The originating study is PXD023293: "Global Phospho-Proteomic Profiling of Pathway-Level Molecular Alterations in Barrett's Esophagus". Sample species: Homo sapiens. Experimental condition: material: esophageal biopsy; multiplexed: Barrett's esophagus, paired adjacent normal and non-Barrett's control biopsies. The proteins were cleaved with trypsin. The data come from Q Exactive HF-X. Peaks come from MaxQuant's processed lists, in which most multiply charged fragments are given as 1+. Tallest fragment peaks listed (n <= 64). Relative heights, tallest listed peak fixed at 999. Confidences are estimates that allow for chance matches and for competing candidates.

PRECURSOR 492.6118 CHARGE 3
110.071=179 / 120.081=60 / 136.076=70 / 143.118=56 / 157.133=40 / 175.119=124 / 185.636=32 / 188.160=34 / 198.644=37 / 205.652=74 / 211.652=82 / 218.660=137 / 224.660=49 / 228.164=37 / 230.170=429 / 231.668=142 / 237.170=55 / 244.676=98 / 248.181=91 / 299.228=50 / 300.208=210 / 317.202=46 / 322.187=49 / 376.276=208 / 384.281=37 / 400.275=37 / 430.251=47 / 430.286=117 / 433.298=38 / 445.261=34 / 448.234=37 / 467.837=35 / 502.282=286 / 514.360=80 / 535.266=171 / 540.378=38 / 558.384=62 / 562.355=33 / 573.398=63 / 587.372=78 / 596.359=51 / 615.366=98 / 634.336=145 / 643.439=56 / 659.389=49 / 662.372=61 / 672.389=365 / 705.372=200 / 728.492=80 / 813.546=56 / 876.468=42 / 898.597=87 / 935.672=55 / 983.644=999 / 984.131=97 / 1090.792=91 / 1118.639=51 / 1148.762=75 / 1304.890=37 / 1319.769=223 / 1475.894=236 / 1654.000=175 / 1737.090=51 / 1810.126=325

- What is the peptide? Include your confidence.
  (tmt)-SAGGIGVAVSC(cam)IR
Estimated confidence: 0.99

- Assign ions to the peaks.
  230.170 -> whole tag, 672.389 -> b6, 502.282 -> b4, 705.372 -> y6, 535.266 -> y4, 634.336 -> y5, 175.119 -> y1, 615.366 -> b5, 587.372 -> a5, 317.202 -> b1, 448.234 -> y3, 445.261 -> b3

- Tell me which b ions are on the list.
  b1, b3, b4, b5 and b6.

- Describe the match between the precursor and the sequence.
  Error in ppm: +0.5 (calculated m/z 492.6116).

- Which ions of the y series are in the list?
  y1, y3, y4, y5 and y6.

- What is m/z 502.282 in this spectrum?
  Peak m/z 502.282 -> b4: the first 4 residues (SAGG), charge 1+.